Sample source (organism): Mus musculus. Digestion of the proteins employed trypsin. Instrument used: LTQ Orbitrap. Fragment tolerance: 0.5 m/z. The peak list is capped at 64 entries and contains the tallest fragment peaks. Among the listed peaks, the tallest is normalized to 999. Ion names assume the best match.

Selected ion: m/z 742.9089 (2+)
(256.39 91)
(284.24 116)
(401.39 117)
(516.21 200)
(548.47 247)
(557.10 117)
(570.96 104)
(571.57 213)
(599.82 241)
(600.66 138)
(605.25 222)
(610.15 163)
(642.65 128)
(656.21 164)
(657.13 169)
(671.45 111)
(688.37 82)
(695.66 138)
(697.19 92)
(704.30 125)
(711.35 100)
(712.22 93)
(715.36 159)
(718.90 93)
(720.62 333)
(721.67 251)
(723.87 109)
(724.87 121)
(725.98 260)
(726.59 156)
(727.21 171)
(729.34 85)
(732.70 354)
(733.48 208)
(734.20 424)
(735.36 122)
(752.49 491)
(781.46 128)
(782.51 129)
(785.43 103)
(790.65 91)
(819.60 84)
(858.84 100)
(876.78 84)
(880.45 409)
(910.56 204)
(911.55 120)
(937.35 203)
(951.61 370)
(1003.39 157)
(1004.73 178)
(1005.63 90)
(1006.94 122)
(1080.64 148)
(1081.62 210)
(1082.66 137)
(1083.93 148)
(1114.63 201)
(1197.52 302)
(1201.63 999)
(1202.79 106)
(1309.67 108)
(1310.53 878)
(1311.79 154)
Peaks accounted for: 256.39 [a2]; 284.24 [b2]; 401.39 [y3]; 516.21 [b4-H2O]; 548.47 [y4]; 605.25 [b5]; 695.66 [y5]; 715.36 [b6-H2O]; 734.20 [parent-H2O++]; 752.49 [y6]; 880.45 [y7]; 937.35 [b8]; 951.61 [y8]; 1114.63 [y9]; 1197.52 [b10]; 1201.63 [y10]; 1202.79 [y10 isotope]; 1310.53 [b11]
Interpretation: [Carbamidomethyl]-IISYAQGFM[Oxidation]LLR (0.75)